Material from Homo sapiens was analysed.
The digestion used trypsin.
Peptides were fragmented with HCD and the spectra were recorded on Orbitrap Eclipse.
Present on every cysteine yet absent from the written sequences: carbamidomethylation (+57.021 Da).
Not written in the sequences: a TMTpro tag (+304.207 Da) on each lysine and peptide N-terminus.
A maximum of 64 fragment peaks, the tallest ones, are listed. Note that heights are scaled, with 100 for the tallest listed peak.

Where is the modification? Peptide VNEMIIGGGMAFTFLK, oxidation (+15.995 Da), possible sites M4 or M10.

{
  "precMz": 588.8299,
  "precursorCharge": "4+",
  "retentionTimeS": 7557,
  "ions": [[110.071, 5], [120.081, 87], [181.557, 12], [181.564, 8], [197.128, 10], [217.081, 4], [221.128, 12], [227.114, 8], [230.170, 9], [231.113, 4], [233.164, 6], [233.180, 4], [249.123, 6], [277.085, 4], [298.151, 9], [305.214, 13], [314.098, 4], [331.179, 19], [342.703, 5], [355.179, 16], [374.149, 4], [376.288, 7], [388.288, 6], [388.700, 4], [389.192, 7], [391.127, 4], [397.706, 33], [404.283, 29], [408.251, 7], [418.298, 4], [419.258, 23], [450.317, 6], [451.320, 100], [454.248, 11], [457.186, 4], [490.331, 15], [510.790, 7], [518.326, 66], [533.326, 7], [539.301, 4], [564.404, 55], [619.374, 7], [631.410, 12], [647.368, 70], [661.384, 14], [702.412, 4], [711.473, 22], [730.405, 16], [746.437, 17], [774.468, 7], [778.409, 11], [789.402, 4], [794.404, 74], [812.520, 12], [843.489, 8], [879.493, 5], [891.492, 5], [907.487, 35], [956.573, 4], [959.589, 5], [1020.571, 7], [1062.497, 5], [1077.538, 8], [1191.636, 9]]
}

Placement on M4 fits b4 at 794.404, b5 at 907.487 and b9 at 1191.636; placement on M10 does not. The site of modification is M4; the peptide is VNEM(+15.99)IIGGGMAFTFLK.

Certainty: high, 99%
Assignments: y1 (451.320), y2 (564.404), y3 (711.473), y4 (812.520), y5 (959.589), b1 (404.283), b2 (518.326), b3 (647.368), b4 (794.404), b5 (907.487), b6 (1020.571), b9 (1191.636), b4-CH4SO (730.405), b5-CH4SO (843.489), b6-CH4SO (956.573), a1 (376.288), a2 (490.331), a3 (619.374), a5 (879.493), int. FT-CO (221.128), int. FT-H2O (231.113), int. FT (249.123), int. EM(+15.99) (277.085), int. NEM(+15.99) (391.127), Imm-F (120.081), whole tag (305.214)